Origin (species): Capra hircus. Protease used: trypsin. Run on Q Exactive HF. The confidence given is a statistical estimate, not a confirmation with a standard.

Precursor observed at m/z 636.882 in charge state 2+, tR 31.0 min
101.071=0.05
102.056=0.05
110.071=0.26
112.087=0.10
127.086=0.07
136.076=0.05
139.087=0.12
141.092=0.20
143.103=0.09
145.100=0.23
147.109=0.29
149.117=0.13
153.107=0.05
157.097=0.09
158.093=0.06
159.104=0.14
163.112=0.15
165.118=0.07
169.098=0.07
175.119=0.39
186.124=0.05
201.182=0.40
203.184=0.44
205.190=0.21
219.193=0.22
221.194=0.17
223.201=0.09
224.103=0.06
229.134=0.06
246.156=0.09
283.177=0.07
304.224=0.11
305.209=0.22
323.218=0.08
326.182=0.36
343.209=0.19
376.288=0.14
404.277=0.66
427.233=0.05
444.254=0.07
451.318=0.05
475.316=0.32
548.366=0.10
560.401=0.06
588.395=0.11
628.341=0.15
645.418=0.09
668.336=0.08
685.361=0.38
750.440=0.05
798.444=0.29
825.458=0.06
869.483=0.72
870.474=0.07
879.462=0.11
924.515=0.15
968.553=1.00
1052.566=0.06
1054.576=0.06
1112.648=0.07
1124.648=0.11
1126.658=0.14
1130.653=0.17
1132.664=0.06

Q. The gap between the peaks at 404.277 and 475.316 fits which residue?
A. The observed gap, 71.039, agrees with the residue mass of alanine (A), 71.037.

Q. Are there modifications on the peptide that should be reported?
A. Yes. On the peptide: an iTRAQ 8-plex tag on the N-terminus.

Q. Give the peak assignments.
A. y1 +R at 175.119; y2 +A at 246.156; y3 +P at 343.209; y4 +T at 444.254; y6 +PS at 628.341; y7 +G at 685.361; y8 +L at 798.444; y9 +A at 869.483; b1 +[iTRAQ8plex]-V at 404.277; b2 +A at 475.316; b3 +L at 588.395; b4 +G at 645.418; y1-NH3 at 158.093; y2-NH3 at 229.134; y3-NH3 at 326.182; y4-NH3 at 427.233; y7-NH3 at 668.336; a1 at 376.288; a3 at 560.401; imm. R-NH3 at 112.087; whole tag at 305.209

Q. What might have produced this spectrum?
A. [iTRAQ8plex]-VALGPSTPAR (almost certain, 99%)

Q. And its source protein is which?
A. Calponin-homology (CH) domain-containing protein (A0A8C2S8T2), residues 404 to 413; number of other genes with the same peptide: 4.